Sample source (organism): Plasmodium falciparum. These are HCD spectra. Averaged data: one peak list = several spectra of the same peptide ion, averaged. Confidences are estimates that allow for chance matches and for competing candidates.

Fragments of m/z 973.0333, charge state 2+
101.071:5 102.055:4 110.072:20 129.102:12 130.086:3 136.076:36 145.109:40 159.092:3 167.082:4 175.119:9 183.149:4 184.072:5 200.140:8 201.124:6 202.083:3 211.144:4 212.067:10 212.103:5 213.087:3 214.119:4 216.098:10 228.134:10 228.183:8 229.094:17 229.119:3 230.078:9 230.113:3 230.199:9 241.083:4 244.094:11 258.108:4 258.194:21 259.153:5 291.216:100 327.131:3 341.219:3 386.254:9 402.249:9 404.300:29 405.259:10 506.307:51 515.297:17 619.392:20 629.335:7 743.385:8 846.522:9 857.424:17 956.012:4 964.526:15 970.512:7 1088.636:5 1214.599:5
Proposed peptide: (+144.10)-LQENNNLENIISQK(+144.10)
Confidence: 0.99
Could also be: nothing close
PTMs: an iTRAQ 4-plex tag on the N-terminus and an iTRAQ 4-plex tag on K14
Peak identities:
101.071 5 imm. Q
102.055 4 imm. E
110.072 20 ?
129.102 12 ?
130.086 3 ?
136.076 36 ?
145.109 40 whole tag
159.092 3 ?
167.082 4 ?
175.119 9 ?
183.149 4 ?
184.072 5 ?
200.140 8 int. NL-CO
201.124 6 int. IS
202.083 3 ?
211.144 4 ?
212.067 10 ?
212.103 5 ?
213.087 3 ?
214.119 4 ?
216.098 10 int. SQ
228.134 10 int. NL
228.183 8 ?
229.094 17 int. NN
229.119 3 ?
230.078 9 ?
230.113 3 int. QE-CO
230.199 9 a1
241.083 4 ?
244.094 11 int. EN
258.108 4 int. QE
258.194 21 b1
259.153 5 ?
291.216 100 y1
327.131 3 ?
341.219 3 int. NII
386.254 9 b2
402.249 9 y2-NH3
404.300 29 ?
405.259 10 ?
506.307 51 y3
515.297 17 b3
619.392 20 y4
629.335 7 b4
743.385 8 b5
846.522 9 y6
857.424 17 b6
956.012 4 ?
964.526 15 prec-NH3(2+)
970.512 7 b7
1088.636 5 ?
1214.599 5 ?